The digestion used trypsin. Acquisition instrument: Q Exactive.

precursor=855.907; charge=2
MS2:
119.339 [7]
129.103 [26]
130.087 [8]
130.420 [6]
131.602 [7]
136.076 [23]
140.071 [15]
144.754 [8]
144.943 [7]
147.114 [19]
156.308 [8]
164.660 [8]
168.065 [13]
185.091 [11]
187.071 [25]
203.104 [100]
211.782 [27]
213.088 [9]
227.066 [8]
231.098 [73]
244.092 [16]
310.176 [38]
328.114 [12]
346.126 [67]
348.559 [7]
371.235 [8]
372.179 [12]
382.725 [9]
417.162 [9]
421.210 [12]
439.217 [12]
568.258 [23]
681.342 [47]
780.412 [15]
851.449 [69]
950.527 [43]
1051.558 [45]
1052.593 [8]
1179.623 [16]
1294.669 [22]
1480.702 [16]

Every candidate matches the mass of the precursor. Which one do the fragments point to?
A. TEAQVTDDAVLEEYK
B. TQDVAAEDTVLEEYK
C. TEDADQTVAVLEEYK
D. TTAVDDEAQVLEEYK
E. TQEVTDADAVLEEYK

Candidate C. Count the b and y ions that match: 9 for A, 6 for B, 15 for C, 7 for D and 7 for E.

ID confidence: secure
Peak labels:
mz,ion
129.103,y1-H2O
130.087,y1-NH3
136.076,Y immonium
147.114,y1
187.071,internal DA
203.104,a2
213.088,b2-H2O
231.098,b2
244.092,internal DQ
310.176,y2
328.114,b3-H2O
346.126,b3
417.162,b4
421.210,y3-H2O
439.217,y3
568.258,y4
681.342,y5
780.412,y6
851.449,y7
950.527,y8
1051.558,y9
1179.623,y10
1294.669,y11
1480.702,y13